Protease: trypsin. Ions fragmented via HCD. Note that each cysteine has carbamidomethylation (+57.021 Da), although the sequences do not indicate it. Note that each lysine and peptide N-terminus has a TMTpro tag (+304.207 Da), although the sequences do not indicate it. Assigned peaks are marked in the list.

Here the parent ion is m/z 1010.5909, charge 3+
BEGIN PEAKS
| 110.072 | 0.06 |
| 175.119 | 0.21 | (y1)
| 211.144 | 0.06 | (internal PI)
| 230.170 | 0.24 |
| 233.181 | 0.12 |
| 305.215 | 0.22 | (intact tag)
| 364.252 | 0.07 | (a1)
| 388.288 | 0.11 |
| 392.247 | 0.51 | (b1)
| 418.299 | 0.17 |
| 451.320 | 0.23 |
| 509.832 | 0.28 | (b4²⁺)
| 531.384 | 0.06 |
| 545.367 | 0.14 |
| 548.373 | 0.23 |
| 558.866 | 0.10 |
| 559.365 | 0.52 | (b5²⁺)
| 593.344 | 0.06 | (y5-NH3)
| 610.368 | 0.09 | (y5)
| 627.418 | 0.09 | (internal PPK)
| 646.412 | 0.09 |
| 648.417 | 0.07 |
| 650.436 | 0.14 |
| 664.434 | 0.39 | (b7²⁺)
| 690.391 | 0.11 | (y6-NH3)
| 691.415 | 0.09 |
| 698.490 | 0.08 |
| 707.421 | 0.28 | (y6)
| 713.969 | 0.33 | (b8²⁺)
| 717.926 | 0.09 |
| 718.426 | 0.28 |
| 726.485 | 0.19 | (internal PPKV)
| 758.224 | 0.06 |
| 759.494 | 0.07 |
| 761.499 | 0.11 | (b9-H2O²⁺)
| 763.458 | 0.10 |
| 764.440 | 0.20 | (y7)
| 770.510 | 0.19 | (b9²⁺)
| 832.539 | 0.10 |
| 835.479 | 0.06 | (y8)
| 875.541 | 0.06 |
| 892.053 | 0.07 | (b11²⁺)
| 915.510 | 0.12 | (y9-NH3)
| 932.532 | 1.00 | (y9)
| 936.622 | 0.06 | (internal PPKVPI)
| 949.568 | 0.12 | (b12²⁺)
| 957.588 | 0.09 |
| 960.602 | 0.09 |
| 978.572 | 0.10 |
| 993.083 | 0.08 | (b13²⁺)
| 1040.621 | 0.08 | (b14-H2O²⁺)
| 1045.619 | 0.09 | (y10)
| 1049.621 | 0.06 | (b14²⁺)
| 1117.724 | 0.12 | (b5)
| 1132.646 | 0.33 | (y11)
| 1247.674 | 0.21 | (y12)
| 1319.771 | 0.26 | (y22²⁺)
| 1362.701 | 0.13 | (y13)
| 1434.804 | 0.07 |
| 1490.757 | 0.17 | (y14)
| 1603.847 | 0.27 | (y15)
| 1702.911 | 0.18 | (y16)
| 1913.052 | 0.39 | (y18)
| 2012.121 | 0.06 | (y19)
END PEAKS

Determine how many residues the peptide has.
It has 23 residues.

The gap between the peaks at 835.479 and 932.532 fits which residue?
The step is 97.053; proline (P) has residue mass 97.053 and matches it.

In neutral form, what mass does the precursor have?
Computed: 3028.751 Da. Method: (m/z − 1.00728) × 3.

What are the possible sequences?
SPPKVPIVIQDDSLPAGPPPQIR
Confidence: 0.99